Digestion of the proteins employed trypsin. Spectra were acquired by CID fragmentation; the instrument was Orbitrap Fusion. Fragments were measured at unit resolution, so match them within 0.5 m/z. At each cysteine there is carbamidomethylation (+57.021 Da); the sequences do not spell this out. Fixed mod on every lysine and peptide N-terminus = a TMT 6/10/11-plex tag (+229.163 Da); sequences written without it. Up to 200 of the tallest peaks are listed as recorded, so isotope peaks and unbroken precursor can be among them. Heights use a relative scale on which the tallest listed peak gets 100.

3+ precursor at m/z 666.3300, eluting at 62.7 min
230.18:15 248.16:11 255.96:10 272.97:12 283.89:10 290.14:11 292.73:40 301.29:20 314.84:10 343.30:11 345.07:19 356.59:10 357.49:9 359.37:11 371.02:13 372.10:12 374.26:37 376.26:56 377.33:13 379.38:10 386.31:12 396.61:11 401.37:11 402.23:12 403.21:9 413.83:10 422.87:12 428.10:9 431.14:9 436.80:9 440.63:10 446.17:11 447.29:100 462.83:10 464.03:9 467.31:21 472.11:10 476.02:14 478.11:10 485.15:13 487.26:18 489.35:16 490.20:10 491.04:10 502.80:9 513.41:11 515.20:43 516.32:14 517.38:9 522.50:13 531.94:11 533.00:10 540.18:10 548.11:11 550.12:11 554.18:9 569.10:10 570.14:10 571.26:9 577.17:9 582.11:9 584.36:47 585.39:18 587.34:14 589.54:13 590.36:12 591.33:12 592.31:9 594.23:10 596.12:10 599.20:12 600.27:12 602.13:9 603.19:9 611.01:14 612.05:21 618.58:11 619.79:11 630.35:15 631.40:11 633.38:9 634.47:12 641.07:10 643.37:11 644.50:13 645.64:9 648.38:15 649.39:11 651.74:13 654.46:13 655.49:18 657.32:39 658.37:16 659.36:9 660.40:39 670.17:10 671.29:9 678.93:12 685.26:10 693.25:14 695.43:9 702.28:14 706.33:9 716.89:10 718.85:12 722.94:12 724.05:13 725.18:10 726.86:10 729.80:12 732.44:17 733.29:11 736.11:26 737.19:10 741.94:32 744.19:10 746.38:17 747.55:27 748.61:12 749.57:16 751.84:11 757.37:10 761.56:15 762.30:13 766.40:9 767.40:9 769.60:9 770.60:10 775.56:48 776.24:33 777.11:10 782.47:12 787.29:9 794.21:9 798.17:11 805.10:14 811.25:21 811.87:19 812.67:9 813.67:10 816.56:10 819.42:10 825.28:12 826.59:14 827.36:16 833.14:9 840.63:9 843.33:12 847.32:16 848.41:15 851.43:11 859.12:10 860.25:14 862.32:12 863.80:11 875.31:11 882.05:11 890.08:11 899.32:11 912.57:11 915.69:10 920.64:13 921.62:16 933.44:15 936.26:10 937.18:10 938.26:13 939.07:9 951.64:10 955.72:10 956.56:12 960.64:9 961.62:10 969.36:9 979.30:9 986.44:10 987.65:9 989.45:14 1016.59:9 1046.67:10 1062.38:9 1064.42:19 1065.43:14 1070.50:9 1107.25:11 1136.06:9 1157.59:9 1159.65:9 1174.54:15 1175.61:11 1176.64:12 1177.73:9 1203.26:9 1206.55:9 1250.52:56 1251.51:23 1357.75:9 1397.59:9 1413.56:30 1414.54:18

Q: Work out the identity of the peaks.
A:
376.26,y1
447.29,y2
584.36,y3
292.73,y3^2
933.44,y6
467.31,y6^2
531.94,y7^2
693.25,y9^2
741.94,y10^2
345.07,b1
402.23,b2
515.20,b3
1064.42,b7
1250.52,b9
1413.56,b10
776.24,b11^2
757.37,b5-H2O
487.26,a3
374.26,a2 or y4^2
660.40,p-H2O^3
377.33,y1 iso1
516.32,b3 iso1
585.39,y3 iso1
1065.43,b7 iso1
1251.51,b9 iso1
1414.54,b10 iso1

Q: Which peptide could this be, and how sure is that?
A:
#1 DGLPYCEADYHAK - high

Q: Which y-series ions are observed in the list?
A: y1, y2, y3, y6, y7, y9 and y10.

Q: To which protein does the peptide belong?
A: Actin-binding LIM protein 2 (ABLIM2, Q6H8Q1), residues 195 to 207.

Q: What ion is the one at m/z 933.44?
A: The peak at m/z 933.44 is assigned to y6, which represents the last 6 residues (ADYHAK), charge 1+.

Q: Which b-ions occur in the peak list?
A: b1, b2, b3, b7, b9, b10 and b11.